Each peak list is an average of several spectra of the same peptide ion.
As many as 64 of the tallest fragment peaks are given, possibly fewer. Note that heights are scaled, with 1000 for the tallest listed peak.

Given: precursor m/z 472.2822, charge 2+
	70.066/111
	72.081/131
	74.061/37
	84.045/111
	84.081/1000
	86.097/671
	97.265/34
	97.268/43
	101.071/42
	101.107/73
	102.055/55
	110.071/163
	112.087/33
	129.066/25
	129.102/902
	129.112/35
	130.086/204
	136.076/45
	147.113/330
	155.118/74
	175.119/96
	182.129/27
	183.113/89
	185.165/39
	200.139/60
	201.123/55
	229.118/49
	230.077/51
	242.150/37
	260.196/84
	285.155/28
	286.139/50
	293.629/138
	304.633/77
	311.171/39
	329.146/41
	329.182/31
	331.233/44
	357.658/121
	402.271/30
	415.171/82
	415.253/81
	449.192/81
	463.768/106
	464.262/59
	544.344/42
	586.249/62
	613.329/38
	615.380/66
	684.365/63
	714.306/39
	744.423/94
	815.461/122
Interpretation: KAEAAAAALK
P(correct): 99%
Other possibilities: none found
Modified residues: none
Elemental formula: C41H74N12O13
Matched intensity: 70%
Cleavages seen: 8 of 9
Protein match: Tol-Pal system protein TolA (tolA, P19934)
Fragment assignments:
84.045 → imm E-H2O
84.081 → imm K-NH3
86.097 → imm L/I
101.107 → a1
102.055 → imm E
129.102 → y1-H2O
130.086 → y1-NH3
147.113 → y1
182.129 → b2-H2O
183.113 → b2-NH3
200.139 → b2
260.196 → y2
285.155 → int(AAAA)
311.171 → b3-H2O
329.182 → b3
331.233 → y3
402.271 → y4
463.768 → precursor-NH3 2+
464.262 → precursor-NH3 2+ iso1
544.344 → y6
613.329 → b7
615.380 → y7
684.365 → b8
744.423 → y8
815.461 → y9

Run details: Origin (species): Escherichia coli. For these spectra the fragmentation method was HCD.